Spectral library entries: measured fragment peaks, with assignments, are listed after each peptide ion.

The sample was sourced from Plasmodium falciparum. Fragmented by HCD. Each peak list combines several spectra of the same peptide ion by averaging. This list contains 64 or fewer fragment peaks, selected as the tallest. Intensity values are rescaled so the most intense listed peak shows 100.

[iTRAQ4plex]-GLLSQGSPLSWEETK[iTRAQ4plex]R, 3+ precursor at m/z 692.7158
110.071, int 21
129.065, int 5
129.102, int 5
130.064, int 10
132.081, int 20
136.075, int 21
145.107, int 14 "tag ion"
159.091, int 8 "Imm-W"
167.081, int 5
169.060, int 6
174.134, int 12 "a1"
175.107, int 8
175.118, int 13 "y1"
183.148, int 10
201.123, int 5 "internal-LS"
202.128, int 28 "b1"
216.097, int 5 "internal-SQ"
238.081, int 7
287.219, int 21 "a2"
291.215, int 38
315.214, int 58 "b2"
339.205, int 10 "y4^2+"
400.304, int 36 "a3"
403.729, int 8 "y5^2+"
404.298, int 9
428.299, int 60 "b3"
463.263, int 8
487.335, int 6 "a4"
496.768, int 23 "y6^2+"
497.320, int 46 "b4-H2O"
515.328, int 20 "b4"
519.271, int 10
532.358, int 9
540.283, int 46 "y7^2+"
548.364, int 19 "y3"
596.826, int 9 "y8^2+"
615.394, int 6 "a5"
620.351, int 9
625.382, int 20 "b5-H2O"
636.344, int 9 "y9-H2O^2+"
643.389, int 27 "b5"
645.352, int 100 "y9^2+"
649.342, int 17
677.407, int 36 "y4"
683.383, int 5 "b6-NH3"
686.713, int 33 "precursor-H2O^3+"
688.867, int 14 "y10^2+"
700.411, int 38 "b6"
717.379, int 33 "y11^2+"
735.374, int 7
759.450, int 8 "a7"
769.432, int 46 "b7-H2O"
772.897, int 15 "y12-NH3^2+"
781.408, int 6 "y12^2+"
787.443, int 46 "b7"
806.448, int 36 "y5"
821.389, int 9
824.421, int 7
824.923, int 55 "y13^2+"
881.466, int 16 "y14^2+"
958.008, int 6
966.518, int 28
992.531, int 18 "y6"
1079.559, int 20 "y7"
Confidence in the match: very high, 99%

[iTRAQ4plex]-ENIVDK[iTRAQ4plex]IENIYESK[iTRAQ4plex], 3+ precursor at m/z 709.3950
136.076, int 17 "Imm-Y"
145.108, int 21 "tag ion"
228.182, int 10
274.151, int 7 "b1"
288.202, int 8
291.215, int 65 "y1"
303.214, int 7
371.168, int 8 "b2-NH3"
378.247, int 96 "y2"
388.195, int 25 "b2"
388.268, int 12
402.297, int 10
404.300, int 43
473.284, int 38 "a3"
489.279, int 19 "y3-H2O"
493.288, int 8
493.793, int 9
494.289, int 58 "b6^2+"
501.279, int 41 "b3"
507.290, int 38 "y3"
517.384, int 9
519.327, int 9
536.834, int 29
538.947, int 7
550.832, int 35 "b7^2+"
558.337, int 7
600.351, int 19 "b4"
614.854, int 8
615.353, int 61 "b8^2+"
629.375, int 7 "internal-K[iTRAQ4plex]IEN"
634.354, int 10
658.377, int 8
663.863, int 10 "b9-NH3^2+"
670.353, int 100 "y4"
671.873, int 15
672.374, int 92 "b9^2+"
687.378, int 20 "a5"
696.398, int 11
703.054, int 7
703.389, int 16 "precursor-H2O^3+"
703.723, int 35 "precursor-NH3^3+"
705.402, int 8
705.907, int 10
706.406, int 57 "y9^2+"
714.921, int 7
715.370, int 49 "b5"
728.917, int 29 "b10^2+"
763.921, int 8 "y10^2+"
764.419, int 9 "y10^2+ isotope"
783.438, int 18 "y5"
800.462, int 11
812.476, int 8
813.454, int 32 "y11^2+"
843.466, int 9
850.418, int 7
856.379, int 11
869.994, int 7 "y12^2+"
874.969, int 8 "b12^2+"
897.480, int 23 "y6"
927.017, int 21 "y13^2+"
956.554, int 8
983.028, int 11
991.538, int 27
1026.523, int 12 "y7"
Confidence in the match: very high, 99%